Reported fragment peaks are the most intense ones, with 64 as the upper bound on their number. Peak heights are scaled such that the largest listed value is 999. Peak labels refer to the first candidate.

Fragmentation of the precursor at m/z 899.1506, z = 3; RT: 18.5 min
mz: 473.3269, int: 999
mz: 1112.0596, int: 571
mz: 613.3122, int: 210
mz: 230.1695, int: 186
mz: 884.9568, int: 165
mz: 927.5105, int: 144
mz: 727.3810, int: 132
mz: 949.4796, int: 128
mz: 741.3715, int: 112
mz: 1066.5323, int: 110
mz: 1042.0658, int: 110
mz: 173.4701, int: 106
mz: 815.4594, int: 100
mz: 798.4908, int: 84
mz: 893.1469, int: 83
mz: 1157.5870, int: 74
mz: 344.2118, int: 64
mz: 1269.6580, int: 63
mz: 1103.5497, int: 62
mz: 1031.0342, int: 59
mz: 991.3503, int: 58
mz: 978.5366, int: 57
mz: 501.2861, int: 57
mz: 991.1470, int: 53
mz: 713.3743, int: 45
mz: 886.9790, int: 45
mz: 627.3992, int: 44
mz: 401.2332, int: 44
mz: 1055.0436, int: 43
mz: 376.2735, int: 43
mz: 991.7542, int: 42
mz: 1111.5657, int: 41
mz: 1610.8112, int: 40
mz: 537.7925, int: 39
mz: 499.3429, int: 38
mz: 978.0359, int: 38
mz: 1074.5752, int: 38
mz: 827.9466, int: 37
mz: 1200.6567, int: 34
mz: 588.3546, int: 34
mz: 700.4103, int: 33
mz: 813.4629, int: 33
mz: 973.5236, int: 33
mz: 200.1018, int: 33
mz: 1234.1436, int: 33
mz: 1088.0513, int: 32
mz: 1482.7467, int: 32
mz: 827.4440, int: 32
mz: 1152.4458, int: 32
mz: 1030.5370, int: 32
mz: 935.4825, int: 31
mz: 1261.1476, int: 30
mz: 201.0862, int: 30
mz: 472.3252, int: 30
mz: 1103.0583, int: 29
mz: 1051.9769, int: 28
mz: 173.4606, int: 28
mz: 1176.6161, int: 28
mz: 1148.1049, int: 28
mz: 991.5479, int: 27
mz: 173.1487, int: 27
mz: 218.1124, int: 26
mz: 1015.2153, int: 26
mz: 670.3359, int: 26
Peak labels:
376.27 → y1+ +K[TMT6plex]
473.33 → y2+ +P
588.35 → y3+ +D
798.49 → y5+ +PL
700.41 → y8++ +K[TMT6plex]DE
815.46 → y10++ +TE
978.04 → y13++ +PLD
1042.07 → y15++ +GA
1148.10 → y17++ +PD
1176.62 → y18++ +G
344.21 → b1+ +[TMT6plex]-N
401.23 → b2+ +G
613.31 → b4+ +PD
670.34 → b5+ +G
741.37 → b6+ +A
1066.53 → b9+ +PLD
827.44 → b12++ +TEK[TMT6plex]
884.96 → b13++ +D
949.48 → b14++ +E
1112.06 → b17++ +PLD
1103.06 → b17-H2O++
1103.55 → b17-NH3++
713.37 → a6+
893.15 → parent-H2O+++
230.17 → whole tag
827.95 → b12++ isotope
978.54 → y13++ isotope
Assignment: [TMT6plex]-NGPDGAPLDTEK[TMT6plex]DEPLDPK[TMT6plex]
Match probability: 0.99
Modified residues: a TMT 6/10/11-plex tag on the N-terminus, a TMT 6/10/11-plex tag on K12 and a TMT 6/10/11-plex tag on K19; Formula: C109[13C]12H194N25[15N]3O40; Monoisotopic mass: 2694.4321 Da; Bond coverage: 13 of 18; Species: Chaetomium thermophilum; Order not shown by the fragments: P3-D4, P7-D9, T10-E11, P15-L16

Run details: Source species: Thermochaetoides thermophila. Recorded for this sample: strain: CGMCC 3.17990; material: mycelium; medium: CCM medium; time: 3 days growth; temperature: 30, 50 and 55 °C mixed in one TMT set; fraction: 2. The digestion used trypsin. MS/MS on Q Exactive Plus, fragmentation by HCD.